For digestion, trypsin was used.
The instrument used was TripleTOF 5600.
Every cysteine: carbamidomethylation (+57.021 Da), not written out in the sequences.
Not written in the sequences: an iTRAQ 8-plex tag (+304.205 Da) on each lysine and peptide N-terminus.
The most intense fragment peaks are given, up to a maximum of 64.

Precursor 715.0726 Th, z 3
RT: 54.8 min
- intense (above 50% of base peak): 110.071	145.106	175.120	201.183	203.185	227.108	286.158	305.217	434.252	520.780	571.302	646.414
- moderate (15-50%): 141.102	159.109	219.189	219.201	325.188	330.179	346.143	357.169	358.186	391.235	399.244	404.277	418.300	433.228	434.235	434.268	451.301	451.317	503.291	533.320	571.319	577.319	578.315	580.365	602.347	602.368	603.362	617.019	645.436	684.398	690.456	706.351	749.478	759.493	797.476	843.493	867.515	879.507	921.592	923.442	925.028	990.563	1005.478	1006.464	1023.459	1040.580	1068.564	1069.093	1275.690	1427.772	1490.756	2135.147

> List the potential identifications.
EHILAGDIFQIVLSQR
Chance of being right: 99%

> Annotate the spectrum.
y1 175.120
y4 503.291
y5 602.368
y7 843.493
y8 990.563
y11 1275.690
b1 434.252
b2 571.319
b2 2+ 286.158
b3 684.398
b4 797.476
b4 2+ 399.244
b7 1040.580
b7 2+ 520.780
b8 2+ 577.319
imm. H 110.071